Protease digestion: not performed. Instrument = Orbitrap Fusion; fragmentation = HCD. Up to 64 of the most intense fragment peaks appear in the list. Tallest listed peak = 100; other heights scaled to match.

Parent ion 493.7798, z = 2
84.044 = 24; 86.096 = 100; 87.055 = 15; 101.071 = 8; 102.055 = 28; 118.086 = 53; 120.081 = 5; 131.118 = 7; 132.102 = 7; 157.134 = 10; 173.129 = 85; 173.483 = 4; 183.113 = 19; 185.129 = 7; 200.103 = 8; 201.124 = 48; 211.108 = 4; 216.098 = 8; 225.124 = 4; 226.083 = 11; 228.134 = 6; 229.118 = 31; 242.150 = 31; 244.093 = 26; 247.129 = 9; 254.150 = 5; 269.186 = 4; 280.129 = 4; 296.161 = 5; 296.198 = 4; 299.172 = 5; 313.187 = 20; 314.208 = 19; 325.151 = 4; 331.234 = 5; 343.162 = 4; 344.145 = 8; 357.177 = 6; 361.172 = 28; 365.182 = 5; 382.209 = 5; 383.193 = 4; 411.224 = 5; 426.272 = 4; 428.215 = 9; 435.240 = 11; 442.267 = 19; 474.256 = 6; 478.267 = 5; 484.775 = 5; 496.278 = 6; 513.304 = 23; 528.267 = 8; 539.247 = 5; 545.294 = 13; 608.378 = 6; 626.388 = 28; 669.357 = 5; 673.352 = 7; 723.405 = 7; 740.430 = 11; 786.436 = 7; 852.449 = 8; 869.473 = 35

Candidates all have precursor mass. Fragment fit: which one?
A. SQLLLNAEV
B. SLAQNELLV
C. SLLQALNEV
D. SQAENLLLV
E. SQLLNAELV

SLLQALNEV, option C. Matching the b and y ions to the spectrum gives 7 for A, 4 for B, 14 for C, 3 for D and 5 for E.

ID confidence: near certain
Labelled peaks:
Imm-L/I: 86.096
a2: 173.129
y1: 118.086
b2: 201.124
b8: 869.473
LQ internal: 242.150
y2-H2O: 229.118
b6: 626.388
y3: 361.172
Imm-E: 102.055
NE internal: 244.093
Imm-E-H2O: 84.044
b5: 513.304
LQA internal: 313.187
b4: 442.267
b2-H2O: 183.113
b3: 314.208
Imm-N: 87.055
y5: 545.294
NE-H2O internal: 226.083
b7: 740.430
AL-CO internal: 157.134
ALNE internal: 428.215
y2: 247.129
y5-NH3: 528.267
QA internal: 200.103
b8-NH3: 852.449
NE-CO internal: 216.098
Imm-Q: 101.071
y3-NH3: 344.145
y7: 786.436
b7-NH3: 723.405
y6: 673.352
AL internal: 185.129
y4: 474.256
LNE internal: 357.177
LN internal: 228.134
b5-NH3: 496.278
b6-H2O: 608.378
parent-H2O++: 484.775
ALN internal: 299.172
b3-H2O: 296.198
y3-H2O: 343.162
LLQA internal: 426.272